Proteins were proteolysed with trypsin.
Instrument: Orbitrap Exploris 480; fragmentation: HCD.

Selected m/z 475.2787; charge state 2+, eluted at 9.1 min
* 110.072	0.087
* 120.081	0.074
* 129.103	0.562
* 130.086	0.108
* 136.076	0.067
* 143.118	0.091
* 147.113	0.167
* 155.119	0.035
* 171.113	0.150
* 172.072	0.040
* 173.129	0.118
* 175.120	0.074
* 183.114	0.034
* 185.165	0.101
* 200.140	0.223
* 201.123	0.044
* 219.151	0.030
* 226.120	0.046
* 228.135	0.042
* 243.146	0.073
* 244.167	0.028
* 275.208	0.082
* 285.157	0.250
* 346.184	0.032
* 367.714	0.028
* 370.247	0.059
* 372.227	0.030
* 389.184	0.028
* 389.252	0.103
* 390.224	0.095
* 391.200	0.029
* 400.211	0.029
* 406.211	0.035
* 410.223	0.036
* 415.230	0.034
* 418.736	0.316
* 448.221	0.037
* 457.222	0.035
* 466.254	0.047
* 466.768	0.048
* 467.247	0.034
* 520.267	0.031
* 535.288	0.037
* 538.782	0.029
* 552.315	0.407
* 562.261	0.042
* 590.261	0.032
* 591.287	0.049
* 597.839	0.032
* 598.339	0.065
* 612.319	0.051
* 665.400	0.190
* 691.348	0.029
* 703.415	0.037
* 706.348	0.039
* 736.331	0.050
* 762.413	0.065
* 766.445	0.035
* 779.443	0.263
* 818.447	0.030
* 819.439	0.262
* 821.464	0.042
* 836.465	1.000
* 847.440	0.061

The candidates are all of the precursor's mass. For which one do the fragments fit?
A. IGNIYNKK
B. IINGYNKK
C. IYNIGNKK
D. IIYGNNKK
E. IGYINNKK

A, that is, IGNIYNKK.

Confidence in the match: confident
Ion assignments:
m/z 129.10: y1-H2O
m/z 130.09: y1-NH3
m/z 136.08: immonium Y
m/z 143.12: a2
m/z 147.11: y1
m/z 171.11: b2
m/z 172.07: int GN
m/z 200.14: int NI-CO
m/z 228.14: int NI
m/z 243.15: int NK
m/z 275.21: y2
m/z 285.16: b3
m/z 372.23: y3-NH3
m/z 389.25: y3
m/z 390.22: y6 2+
m/z 391.20: int NIY
m/z 406.21: int YNK
m/z 410.22: y7-NH3 2+
m/z 418.74: y7 2+
m/z 448.22: int GNIY
m/z 466.77: parent-NH3 2+
m/z 535.29: y4-NH3
m/z 552.32: y4
m/z 665.40: y5
m/z 762.41: y6-NH3
m/z 779.44: y6
m/z 819.44: y7-NH3
m/z 836.47: y7